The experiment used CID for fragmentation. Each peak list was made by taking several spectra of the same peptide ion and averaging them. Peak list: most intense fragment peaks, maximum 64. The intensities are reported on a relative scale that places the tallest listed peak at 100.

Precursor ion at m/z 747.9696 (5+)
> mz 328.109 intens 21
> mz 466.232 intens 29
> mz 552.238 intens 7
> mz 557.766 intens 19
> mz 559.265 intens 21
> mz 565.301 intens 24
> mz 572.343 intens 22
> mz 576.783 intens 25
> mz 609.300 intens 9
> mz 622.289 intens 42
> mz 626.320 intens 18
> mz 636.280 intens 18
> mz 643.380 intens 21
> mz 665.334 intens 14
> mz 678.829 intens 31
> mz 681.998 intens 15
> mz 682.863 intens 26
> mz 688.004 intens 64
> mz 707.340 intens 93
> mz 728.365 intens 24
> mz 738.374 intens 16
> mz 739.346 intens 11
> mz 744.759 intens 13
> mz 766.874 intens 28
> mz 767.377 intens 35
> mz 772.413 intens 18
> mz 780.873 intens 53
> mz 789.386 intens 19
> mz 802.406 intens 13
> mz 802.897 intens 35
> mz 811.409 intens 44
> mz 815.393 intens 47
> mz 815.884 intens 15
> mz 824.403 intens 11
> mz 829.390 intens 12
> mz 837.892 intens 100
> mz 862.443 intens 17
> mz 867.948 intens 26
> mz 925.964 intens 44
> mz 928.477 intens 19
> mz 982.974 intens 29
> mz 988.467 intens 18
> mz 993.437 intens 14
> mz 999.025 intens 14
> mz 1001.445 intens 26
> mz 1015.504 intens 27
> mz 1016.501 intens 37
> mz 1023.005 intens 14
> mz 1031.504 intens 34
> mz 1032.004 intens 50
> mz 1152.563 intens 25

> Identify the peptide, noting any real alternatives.
PTHYHILHDEIGFNPDDLQELVHSLSYVYQR
Posterior probability: 0.99
Runners-up: -

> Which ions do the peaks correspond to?
328.11,int(PDD)
466.23,y3+
557.77,b9++
565.30,y4+
576.78,y9++
622.29,b10++
626.32,y10++
636.28,b5+
678.83,b11++
682.86,y11++
688.00,y17+++
707.34,b12++
728.37,y5+
738.37,y12-H2O++
780.87,b13++
802.41,y13-H2O++
802.90,y13-NH3++
811.41,y13++
815.39,y6+
837.89,b14++
862.44,b7+
867.95,y14++
928.48,y7+
982.97,y16++
1001.45,b17++
1015.50,y8+
1031.50,y17++
1032.00,y17++ M+1
1152.56,y9+

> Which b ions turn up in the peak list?
b5, b7, b9, b10, b11, b12, b13, b14 and b17.

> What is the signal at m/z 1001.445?
m/z 1001.445 is assigned as b17++, that is, the first 17 residues (PTHYHILHDEIGFNPDD), charge 2+.

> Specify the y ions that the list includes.
y3, y4, y5, y6, y7, y8, y9, y10, y11, y13, y14, y16 and y17.

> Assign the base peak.
That peak, m/z 837.892, is b14++: the first 14 residues (PTHYHILHDEIGFN), charge 2+.